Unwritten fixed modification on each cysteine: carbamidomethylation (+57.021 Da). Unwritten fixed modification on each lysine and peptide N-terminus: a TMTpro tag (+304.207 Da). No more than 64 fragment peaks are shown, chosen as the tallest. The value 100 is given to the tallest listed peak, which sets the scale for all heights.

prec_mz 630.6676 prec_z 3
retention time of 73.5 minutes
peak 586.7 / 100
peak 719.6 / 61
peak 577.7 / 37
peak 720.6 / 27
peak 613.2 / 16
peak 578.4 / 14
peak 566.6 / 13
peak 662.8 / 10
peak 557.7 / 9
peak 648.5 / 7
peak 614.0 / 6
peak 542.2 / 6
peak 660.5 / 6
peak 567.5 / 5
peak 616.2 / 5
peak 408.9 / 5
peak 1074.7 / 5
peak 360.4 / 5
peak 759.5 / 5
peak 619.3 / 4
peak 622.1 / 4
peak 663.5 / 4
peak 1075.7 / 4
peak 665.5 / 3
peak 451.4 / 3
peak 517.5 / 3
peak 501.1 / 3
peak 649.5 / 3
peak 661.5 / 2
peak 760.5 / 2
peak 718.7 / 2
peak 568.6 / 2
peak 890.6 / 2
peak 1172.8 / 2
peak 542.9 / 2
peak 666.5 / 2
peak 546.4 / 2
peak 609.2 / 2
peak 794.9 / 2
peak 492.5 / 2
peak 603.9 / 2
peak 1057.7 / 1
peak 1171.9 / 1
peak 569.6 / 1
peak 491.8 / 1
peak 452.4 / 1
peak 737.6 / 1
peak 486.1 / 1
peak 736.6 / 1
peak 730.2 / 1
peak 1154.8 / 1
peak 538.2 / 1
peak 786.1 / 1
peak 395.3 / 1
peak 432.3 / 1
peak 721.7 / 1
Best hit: VLMAPPSMVNNEQR
Confidence: secure, 99%
Formula: C74[13C]7H137N21[15N]2O24S2
Mass error: -0.7 ppm
Explained intensity: 66%
Bonds covered: 7 of 13
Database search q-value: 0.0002
Species: Homo sapiens
Precursor neutral mass: 1888.981 Da
Residues the ladder does not order: V1-L2, P6-S7, N10-R14
Ions assigned: y10^2 586.7, b4 719.6, b4 iso1 720.6, y11-H2O^2 or y11-NH3^2 613.2, b8^2 566.6, b8-H2O^2 557.7, b3 648.5, y5 660.5, b9^2 616.2, y9 1074.7, y6 759.5, y11^2 622.1, y9 iso1 1075.7, b2 517.5, b7^2 501.1, b3 iso1 649.5, y5 iso1 661.5, y6 iso1 760.5

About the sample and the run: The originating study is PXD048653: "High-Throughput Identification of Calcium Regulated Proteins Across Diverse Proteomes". Sample species: Homo sapiens. Sample conditions: strain: HEK293T; material: cell lysate, soluble fraction after heating; treatment: thermal gradient 42-62 °C (PISA). Proteolysis was carried out with trypsin. Mass spectrometer Orbitrap Eclipse, fragmentation CID. Fragment tolerance: 0.5 m/z.